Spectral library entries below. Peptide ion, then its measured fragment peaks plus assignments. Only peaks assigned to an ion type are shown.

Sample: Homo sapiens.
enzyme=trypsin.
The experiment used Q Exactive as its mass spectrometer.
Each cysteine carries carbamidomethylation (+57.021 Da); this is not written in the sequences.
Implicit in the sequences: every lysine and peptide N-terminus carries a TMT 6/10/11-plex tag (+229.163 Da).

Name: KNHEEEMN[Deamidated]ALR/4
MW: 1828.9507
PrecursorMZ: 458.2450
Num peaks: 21
110.071 92 imm(H)
112.087 8 imm(R-NH3)
158.092 21 y(1)-NH3
175.119 87 y(1)
230.170 38 intact tag
252.109 10 internal-NH
271.175 22 y(2)-NH3
288.202 19 y(2)
294.217 17 b(1)++
323.195 10 b(4)+++
351.238 75 b(2)++
359.239 100 y(3)
411.254 14 b(3)-NH3++
419.767 83 b(3)++
474.266 63 y(4)
484.289 26 b(4)++
548.810 24 b(5)++
587.427 8 b(1)
605.306 22 y(5)
613.331 9 b(6)++
701.469 9 b(2)
How sure: confident